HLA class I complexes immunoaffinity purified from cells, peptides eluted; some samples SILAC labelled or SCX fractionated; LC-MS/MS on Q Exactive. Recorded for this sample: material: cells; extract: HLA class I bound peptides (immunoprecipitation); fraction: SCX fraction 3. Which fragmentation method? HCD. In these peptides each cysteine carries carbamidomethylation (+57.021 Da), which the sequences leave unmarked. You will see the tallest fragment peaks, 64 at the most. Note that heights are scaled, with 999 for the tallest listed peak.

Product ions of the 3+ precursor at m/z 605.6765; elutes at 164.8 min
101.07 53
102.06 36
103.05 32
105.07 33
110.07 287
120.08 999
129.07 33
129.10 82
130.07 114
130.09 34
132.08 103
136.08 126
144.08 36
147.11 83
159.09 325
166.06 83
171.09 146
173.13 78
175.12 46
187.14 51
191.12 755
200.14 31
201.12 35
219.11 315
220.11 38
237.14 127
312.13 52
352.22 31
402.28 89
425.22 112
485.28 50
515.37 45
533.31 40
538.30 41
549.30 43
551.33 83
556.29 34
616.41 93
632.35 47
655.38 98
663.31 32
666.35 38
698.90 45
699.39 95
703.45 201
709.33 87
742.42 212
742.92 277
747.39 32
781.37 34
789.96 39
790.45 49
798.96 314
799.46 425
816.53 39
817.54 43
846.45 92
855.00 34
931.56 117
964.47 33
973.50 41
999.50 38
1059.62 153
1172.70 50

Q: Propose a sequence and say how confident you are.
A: AFLSSHLQDLSTIVRK - near certain

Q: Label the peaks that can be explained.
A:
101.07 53 Imm-Q
102.06 36 ?
103.05 32 ?
105.07 33 ?
110.07 287 Imm-H
120.08 999 Imm-F
129.07 33 ?
129.10 82 y1-H2O
130.07 114 ?
130.09 34 y1-NH3
132.08 103 ?
136.08 126 ?
144.08 36 ?
147.11 83 y1
159.09 325 ?
166.06 83 ?
171.09 146 ?
173.13 78 internal LS-CO
175.12 46 ?
187.14 51 ?
191.12 755 a2
200.14 31 ?
201.12 35 internal LS
219.11 315 b2
220.11 38 ?
237.14 127 ?
312.13 52 internal SSH
352.22 31 y6++
402.28 89 y3
425.22 112 internal LSSH
485.28 50 ?
515.37 45 y4
533.31 40 ?
538.30 41 ?
549.30 43 ?
551.33 83 ?
556.29 34 ?
616.41 93 y5
632.35 47 ?
655.38 98 y11++
663.31 32 ?
666.35 38 ?
698.90 45 y12++
699.39 95 ?
703.45 201 y6
709.33 87 ?
742.42 212 y13++
742.92 277 y13++ 13C
747.39 32 ?
781.37 34 ?
789.96 39 y14-H2O++
790.45 49 y14-NH3++
798.96 314 y14++
799.46 425 y14++ 13C
816.53 39 y7
817.54 43 ?
846.45 92 ?
855.00 34 ?
931.56 117 y8
964.47 33 ?
973.50 41 ?
999.50 38 b9
1059.62 153 y9
1172.70 50 y10

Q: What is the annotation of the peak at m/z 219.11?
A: m/z 219.11 is assigned as b2, that is, the first 2 residues (AF), charge 1+.

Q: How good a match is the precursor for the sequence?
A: Taking 605.6756 as the calculated m/z, the error equals +1.5 ppm.

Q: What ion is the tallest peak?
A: The peak at m/z 120.08 is assigned to Imm-F, which represents the immonium ion of phenylalanine.